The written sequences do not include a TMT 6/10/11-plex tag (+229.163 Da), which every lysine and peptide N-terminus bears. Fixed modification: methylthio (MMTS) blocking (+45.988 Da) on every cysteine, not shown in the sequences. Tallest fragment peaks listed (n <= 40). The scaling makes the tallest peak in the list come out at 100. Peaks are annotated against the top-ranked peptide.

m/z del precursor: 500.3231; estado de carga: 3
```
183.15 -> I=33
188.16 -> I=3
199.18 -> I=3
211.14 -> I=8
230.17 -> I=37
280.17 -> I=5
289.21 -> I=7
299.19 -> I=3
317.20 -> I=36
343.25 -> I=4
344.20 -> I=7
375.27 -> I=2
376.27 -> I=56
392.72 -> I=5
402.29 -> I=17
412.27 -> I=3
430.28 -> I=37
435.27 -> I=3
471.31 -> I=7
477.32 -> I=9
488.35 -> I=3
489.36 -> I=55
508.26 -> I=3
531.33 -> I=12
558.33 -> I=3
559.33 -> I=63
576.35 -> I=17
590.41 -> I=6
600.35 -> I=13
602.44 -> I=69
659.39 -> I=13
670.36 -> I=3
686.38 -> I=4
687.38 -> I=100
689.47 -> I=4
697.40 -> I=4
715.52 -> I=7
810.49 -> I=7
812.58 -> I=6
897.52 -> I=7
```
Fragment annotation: 183.15 is int. PI-CO | 211.14 is int. PI | 230.17 is tag ion | 289.21 is a1 | 317.20 is b1 | 376.27 is y1 | 402.29 is a2 | 412.27 is b2-H2O | 430.28 is b2 | 489.36 is y2 | 531.33 is a3 | 559.33 is b3 | 602.44 is y3 | 659.39 is a4 | 670.36 is b4-NH3 | 687.38 is b4 | 715.52 is y4 | 812.58 is y5 | 897.52 is b6
Match: SIEQPILLK
Chance of being right: 99%
Chemical formula: C64[13C]8H125N13[15N]2O18
Precursor mass error: -4.1 ppm
Share of listed intensity explained: 83%
Cleavages seen: 8 of 8
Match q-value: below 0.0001
Order not fixed by the main ion series: none

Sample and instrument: The study's record names Mus musculus and Rattus norvegicus. Proteins digested with trypsin, TMT 10-plex labelled, pooled, high-pH RP fractionated; biotinylated (formerly S-nitrosated) peptides enriched by avidin affinity; nano-LC C18 on Orbitrap, data-dependent CID MS/MS. Cleaved with trypsin. Instrument: Q Exactive HF.